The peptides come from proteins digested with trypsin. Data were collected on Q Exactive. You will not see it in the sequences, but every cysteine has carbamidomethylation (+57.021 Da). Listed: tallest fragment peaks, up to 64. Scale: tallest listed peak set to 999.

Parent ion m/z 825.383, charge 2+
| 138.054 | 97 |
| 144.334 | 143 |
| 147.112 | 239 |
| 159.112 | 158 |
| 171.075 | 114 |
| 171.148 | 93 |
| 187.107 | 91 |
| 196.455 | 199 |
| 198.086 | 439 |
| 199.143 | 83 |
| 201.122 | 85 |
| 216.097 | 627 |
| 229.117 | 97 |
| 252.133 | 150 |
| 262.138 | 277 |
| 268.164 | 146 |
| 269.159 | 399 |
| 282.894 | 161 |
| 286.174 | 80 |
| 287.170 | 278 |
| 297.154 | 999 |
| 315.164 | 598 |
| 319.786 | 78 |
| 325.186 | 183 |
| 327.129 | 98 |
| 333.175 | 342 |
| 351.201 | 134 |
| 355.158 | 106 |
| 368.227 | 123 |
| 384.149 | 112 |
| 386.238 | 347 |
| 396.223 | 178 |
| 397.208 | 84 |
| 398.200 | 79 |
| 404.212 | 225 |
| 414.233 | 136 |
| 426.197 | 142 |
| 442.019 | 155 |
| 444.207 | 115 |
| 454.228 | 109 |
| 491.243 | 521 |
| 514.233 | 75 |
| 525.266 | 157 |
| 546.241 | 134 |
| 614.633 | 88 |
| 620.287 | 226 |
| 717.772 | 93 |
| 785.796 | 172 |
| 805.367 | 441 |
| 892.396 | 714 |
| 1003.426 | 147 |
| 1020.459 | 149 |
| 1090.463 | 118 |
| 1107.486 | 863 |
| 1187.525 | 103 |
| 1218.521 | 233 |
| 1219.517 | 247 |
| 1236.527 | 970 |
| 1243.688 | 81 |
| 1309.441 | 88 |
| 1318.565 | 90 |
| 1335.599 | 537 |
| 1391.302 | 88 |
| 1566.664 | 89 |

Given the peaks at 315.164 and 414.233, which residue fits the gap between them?
Gap: 99.069 | Match: valine (V) | Residue mass: 99.068

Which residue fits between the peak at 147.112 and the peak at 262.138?
Here the gap is 115.026, a match for aspartate (D) with its residue mass of 115.027.

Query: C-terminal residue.
K, lysine.

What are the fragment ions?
{"y1 +K": 147.112, "y2 +D": 262.138, "y3 +A": 333.175, "y4 +A": 404.212, "y5 +S": 491.243, "y6 +E": 620.287, "y8 +GQ": 805.367, "y9 +S": 892.396, "y10 +Q": 1020.459, "y11 +S": 1107.486, "y12 +E": 1236.527, "y13 +V": 1335.599, "b3 +GAS": 216.097, "b4 +V": 315.164, "b5 +V": 414.233, "y10-17": 1003.426, "y11-17": 1090.463, "y12-18": 1218.521, "y13-17": 1318.565, "b3-18": 198.086, "b4-18": 297.154, "b5-18": 396.223, "b6-18": 525.266, "a4": 287.170, "a5": 386.238, "internal-SV-28": 159.112, "internal-VV-28": 171.148, "internal-SV": 187.107, "internal-VV": 199.143, "internal-VE-28": 201.122, "internal-VE": 229.117, "internal-SVV-18": 268.164, "internal-SVV": 286.174, "internal-VESQ": 444.207, "y12-18 M+1": 1219.517}

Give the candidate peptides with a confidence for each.
GASVVESQSGQESAADK
Certainty: 0.99

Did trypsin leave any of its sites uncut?
No.

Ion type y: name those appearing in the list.
y1, y2, y3, y4, y5, y6, y8, y9, y10, y11, y12 and y13.

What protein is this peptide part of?
Neurabin-1 (ppp1r9ala, A0A671YJA8), residues 987 to 1003.

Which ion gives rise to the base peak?
m/z: 297.154 | Ion: b4-18 | Description: the first 4 residues (GASV), charge 1+ after loss of water